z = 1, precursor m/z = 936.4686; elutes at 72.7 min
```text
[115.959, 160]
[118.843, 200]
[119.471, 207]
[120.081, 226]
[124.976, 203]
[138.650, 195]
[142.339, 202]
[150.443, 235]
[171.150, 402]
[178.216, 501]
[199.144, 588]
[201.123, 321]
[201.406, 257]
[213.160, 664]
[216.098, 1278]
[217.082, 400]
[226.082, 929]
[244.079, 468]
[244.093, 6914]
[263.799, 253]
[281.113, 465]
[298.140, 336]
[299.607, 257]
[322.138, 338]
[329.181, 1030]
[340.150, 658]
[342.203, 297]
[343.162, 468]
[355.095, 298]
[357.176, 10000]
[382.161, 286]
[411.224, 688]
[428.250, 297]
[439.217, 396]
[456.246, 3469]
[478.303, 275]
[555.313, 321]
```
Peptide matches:
1) NEIVVTDF, 99%
Chemical formula: C42H65N9O15; Calculated monoisotopic mass: 935.4600 Da; Bonds covered: 5 of 7; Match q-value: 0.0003; Protein: Tripartite motif-containing protein 3 (TRIM3, O75382); Species: Homo sapiens; Observed mass: 935.461 Da; Residues whose order the peaks leave open: N1-E2, D7-F8
Ion assignments:
281.113  y2 +DF
382.161  y3 +T
244.093  b2 +NE
357.176  b3 +I
456.246  b4 +V
555.313  b5 +V
439.217  b4-NH3
216.098  a2
329.181  a3
428.250  a4
171.150  internal VV-CO
199.144  internal VV
201.123  internal VT
213.160  internal IV
217.082  internal TD
342.203  internal EIV
120.081  F immonium

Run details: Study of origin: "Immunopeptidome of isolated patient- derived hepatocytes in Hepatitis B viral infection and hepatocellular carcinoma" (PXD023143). Sample: Homo sapiens. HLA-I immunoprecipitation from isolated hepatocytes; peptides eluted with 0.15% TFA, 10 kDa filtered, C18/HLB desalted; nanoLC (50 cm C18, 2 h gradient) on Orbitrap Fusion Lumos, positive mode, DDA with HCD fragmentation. Recorded for this sample: extract: HLA-I bound peptides (immunoprecipitation). The workflow contained no protease digestion step. Acquisition details: instrument Orbitrap Fusion Lumos, fragmentation HCD.